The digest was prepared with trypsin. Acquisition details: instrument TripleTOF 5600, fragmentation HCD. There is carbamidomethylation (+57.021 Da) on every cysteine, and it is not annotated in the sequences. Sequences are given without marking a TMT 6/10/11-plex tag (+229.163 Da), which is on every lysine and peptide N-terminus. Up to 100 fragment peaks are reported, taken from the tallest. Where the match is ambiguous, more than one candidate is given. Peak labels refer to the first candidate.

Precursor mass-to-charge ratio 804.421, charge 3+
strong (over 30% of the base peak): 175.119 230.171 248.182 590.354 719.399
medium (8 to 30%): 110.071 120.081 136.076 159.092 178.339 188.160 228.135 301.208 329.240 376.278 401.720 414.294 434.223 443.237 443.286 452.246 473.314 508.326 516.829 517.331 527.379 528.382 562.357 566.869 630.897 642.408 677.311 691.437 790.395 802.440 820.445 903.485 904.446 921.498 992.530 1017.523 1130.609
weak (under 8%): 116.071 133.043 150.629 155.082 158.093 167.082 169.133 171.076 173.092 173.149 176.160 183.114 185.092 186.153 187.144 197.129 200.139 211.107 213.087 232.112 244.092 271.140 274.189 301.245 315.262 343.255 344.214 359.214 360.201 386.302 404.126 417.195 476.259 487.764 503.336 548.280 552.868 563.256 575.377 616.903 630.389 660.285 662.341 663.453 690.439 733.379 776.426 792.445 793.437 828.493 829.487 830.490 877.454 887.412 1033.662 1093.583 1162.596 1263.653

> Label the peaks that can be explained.
y1 175.119
y2 274.189
y3 434.223
y4 563.256
y5 677.311
y6 790.395
y7 904.446
y8 1017.523
y9 1130.609
b1 329.240
b2 443.286
b3 590.354
b4 719.399
b5 820.445
b6 921.498
b7 992.530
b8 1093.583
y1-NH3 158.093
y3-NH3 417.195
y5-NH3 660.285
y7-NH3 887.412
b5-H2O 802.440
b6-H2O 903.485
b9-H2O 1162.596
b10-H2O 1263.653
a1 301.245
a3 562.357
internal NEC 404.126
immonium F 120.081
immonium C(cam) 133.043
cleaved tag 230.171

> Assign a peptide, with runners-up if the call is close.
VNFETTATSTILNINECVR
How sure: 99%